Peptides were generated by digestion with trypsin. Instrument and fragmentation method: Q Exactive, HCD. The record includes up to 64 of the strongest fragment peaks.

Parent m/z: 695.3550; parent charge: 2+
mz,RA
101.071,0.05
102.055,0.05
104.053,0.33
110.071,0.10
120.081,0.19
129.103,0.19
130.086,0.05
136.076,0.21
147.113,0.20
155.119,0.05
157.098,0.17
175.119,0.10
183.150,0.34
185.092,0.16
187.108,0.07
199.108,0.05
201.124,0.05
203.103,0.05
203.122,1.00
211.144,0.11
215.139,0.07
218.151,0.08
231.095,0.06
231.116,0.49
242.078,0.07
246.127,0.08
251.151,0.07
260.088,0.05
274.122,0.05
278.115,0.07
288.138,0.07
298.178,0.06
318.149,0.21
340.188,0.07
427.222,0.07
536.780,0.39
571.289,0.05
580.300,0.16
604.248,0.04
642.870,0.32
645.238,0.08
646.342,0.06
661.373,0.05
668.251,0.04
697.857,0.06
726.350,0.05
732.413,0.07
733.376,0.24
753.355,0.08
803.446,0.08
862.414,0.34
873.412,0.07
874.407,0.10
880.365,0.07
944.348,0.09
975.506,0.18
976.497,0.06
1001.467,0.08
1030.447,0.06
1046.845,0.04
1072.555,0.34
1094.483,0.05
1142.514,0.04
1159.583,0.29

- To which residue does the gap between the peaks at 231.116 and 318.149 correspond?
  Difference 87.033, in line with serine (S) (residue mass 87.032).

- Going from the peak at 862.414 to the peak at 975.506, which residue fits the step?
  The residue mass of leucine or isoleucine (L/I) is 113.084, which matches the gap of 113.092.

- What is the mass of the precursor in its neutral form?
  1388.695 Da; that is (m/z − 1.00728) times 2.

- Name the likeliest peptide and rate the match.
  MVSPIESAEDLAK, 0.99

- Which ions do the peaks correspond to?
  immonium E at 102.055 | immonium M at 104.053 | y1-H2O at 129.103 | y1-NH3 at 130.086 | y1 at 147.113 | int(SP-CO) at 157.098 | int(PI-CO) at 183.150 | int(SP) at 185.092 | int(VS) at 187.108 | y2-NH3 at 201.124 | a2 at 203.122 | int(PI) at 211.144 | y2 at 218.151 | b2 at 231.116 | int(SPI) at 298.178 | b3 at 318.149 | int(PIE) at 340.188 | int(SPIE) at 427.222 | y10²⁺ at 536.780 | y11-H2O²⁺ at 571.289 | y11²⁺ at 580.300 | y6 at 646.342 | b7-H2O at 726.350 | y7 at 733.376 | y8 at 862.414 | y9 at 975.506 | y10 at 1072.555 | y11 at 1159.583